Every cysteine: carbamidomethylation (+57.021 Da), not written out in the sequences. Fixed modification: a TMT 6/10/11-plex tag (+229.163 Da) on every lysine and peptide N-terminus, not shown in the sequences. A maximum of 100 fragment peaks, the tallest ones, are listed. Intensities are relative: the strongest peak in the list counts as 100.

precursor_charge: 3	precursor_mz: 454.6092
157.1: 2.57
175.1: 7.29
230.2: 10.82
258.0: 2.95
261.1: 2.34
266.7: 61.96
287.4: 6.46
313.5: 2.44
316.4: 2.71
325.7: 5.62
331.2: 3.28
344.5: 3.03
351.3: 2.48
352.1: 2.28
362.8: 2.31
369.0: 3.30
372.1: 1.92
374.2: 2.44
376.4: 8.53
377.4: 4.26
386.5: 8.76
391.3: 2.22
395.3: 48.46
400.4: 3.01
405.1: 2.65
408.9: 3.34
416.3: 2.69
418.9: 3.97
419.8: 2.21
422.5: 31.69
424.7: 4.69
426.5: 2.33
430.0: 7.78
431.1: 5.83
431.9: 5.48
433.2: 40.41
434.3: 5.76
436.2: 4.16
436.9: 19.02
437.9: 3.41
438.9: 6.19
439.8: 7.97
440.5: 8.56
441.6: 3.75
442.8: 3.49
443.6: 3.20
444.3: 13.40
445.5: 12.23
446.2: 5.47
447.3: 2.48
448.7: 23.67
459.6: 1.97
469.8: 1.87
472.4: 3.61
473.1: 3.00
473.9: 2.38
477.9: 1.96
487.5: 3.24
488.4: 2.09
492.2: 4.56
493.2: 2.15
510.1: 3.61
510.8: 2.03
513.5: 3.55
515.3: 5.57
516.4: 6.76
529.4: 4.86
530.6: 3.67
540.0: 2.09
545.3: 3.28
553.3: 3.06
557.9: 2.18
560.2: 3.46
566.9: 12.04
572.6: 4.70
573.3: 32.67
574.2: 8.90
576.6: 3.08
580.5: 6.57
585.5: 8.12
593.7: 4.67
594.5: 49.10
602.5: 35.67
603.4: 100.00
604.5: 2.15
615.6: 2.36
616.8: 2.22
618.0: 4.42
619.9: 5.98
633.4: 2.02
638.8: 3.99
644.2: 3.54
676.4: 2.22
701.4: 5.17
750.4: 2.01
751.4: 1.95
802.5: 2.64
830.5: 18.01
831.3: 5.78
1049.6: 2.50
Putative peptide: TIEQEKR
Conf.: 0.95
Lower-ranked matches: none found
Elemental formula: C53[13C]8H106N14[15N]2O18
Monoisotopic mass: 1360.8080 Da
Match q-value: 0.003
Cleavage: one end was not made by the enzyme
Order not fixed by the main ion series: T1-I2
Peak labels: 175.1 = y1 | 266.7 = y2++ | 386.5 = y4-H2O++ | 395.3 = y4++ | 444.3 = b2 | 448.7 = precursor-H2O+++ | 545.3 = a3 | 573.3 = b3 | 574.2 = b3 13C | 585.5 = b6-H2O++ | 594.5 = b6++ | 701.4 = b4 | 830.5 = b5 | 831.3 = b5 13C

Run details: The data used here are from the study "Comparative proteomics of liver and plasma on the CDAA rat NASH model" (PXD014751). Sampled organism(s): Rattus norvegicus. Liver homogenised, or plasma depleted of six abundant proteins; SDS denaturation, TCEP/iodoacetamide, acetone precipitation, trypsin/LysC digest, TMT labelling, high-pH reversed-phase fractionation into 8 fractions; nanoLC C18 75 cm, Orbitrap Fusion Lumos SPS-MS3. Recorded for this sample: strain: Han Wistar (RjHan:WI); time: 12 weeks on diet; diet: CDAA and CSAA animals mixed in one TMT plex. Digest: trypsin. These are CID spectra acquired on Orbitrap Fusion Lumos. Expect fragment mass errors of up to 0.5 m/z.